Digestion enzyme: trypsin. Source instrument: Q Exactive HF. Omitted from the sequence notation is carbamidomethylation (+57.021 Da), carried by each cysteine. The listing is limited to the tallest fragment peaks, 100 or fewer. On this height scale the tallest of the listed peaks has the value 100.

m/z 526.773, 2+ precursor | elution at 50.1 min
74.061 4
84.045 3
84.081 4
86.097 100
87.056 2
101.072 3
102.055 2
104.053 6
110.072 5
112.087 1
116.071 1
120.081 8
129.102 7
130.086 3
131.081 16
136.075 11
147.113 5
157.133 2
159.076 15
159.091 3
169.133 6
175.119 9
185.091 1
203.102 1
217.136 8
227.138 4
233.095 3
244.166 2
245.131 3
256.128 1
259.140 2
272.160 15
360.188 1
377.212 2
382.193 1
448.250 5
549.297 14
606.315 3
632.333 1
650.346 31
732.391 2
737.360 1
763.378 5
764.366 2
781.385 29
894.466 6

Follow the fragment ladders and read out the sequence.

Precursor at m/z 526.773 and 2+, hence neutral mass 1051.531 Da.

Reading the y ions from the C-terminus, with water plus a proton (19.018) as the start:
y1 175.119: +156.101 = R
y3 377.212: +202.093 = a mass that would fit A + M, or T + T
y4 448.250: +71.038 = A
y5 549.297: +101.047 = T
y6 650.346: +101.049 = T
y7 781.385: +131.039 = M
y8 894.466: +113.081 = L/I
Taking the last y ion from MH+ leaves 158.07 = a mass that would fit A + S, or G + T

Start at 1.007 (a proton) and follow the b series from the N-terminus:
b2 159.076: +158.069 = a mass that would fit A + S, or G + T
b3 272.160: +113.084 = L/I

Combined: [158.069]LMTTA[202.093]R. These steps give only the mass of each gap. Any L could be I.

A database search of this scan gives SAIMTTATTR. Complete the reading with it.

SA accounts for the 158.069 gap (calc. 158.069).
TT accounts for the 202.093 gap (calc. 202.095).
Peptide mass: 1051.533 Da (calculated).

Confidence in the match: very strong, 99%
Annotation:
  86.097 immonium L/I
  650.346 y6
  781.385 y7
  131.081 a2
  272.160 b3
  159.076 b2
  549.297 y5
  175.119 y1
  217.136 internal-IM-CO
  894.466 y8
  104.053 immonium M
  763.378 y7-H2O
  448.250 y4
  74.061 immonium T
  245.131 internal-IM
  233.095 internal-MT
  764.366 y7-NH3
  244.166 a3
  377.212 y3
  259.140 y2-NH3
  185.091 internal-TT-H2O
  112.087 immonium R-NH3
  203.102 internal-TT
  382.193 y7-H2O++
  632.333 y6-H2O
  360.188 y3-NH3